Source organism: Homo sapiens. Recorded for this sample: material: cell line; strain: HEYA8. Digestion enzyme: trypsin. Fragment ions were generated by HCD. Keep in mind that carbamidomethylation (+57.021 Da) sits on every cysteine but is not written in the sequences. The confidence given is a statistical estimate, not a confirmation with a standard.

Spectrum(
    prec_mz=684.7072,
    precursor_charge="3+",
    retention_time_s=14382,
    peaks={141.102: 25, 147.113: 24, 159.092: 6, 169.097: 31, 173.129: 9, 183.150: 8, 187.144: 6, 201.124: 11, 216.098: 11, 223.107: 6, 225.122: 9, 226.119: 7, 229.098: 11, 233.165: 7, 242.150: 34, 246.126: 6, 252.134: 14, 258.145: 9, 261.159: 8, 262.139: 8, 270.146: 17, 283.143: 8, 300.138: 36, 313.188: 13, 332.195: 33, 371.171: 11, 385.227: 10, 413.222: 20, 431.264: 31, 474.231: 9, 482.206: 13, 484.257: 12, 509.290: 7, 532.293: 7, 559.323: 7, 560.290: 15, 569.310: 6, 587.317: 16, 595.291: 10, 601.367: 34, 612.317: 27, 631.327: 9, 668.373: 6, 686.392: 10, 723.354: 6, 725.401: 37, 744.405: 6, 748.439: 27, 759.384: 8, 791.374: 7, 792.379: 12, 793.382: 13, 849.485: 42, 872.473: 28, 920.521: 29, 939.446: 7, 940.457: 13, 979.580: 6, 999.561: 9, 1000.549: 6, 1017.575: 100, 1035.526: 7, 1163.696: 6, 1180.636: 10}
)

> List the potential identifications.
{"LQAPMALFYPATFGIVGQK": "99%"}

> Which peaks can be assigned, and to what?
y10+ (1017.58) | y8+ (849.49) | b7+ (725.40) | int APM (300.14) | y6+ (601.37) | b2+ (242.15) | y3+ (332.20) | y4+ (431.26) | int AP (169.10) | y9+ (920.52) | b8+ (872.47) | b6+ (612.32) | y7+ (748.44) | int AP-CO (141.10) | y1+ (147.11) | int PMAL (413.22) | int PAT (270.15) | int PATFGI (587.32) | int PMALF (560.29) | int PAT-H2O (252.13) | b3+ (313.19) | b6-NH3+ (595.29) | y11+ (1180.64) | b2-NH3+ (225.12) | y2-NH3+ (258.15) | y10-H2O+ (999.56) | int LF (261.16) | int LF-CO (233.17) | b9+ (1035.53) | y10++ (509.29) | int PMALFY (723.35) | y10-NH3+ (1000.55)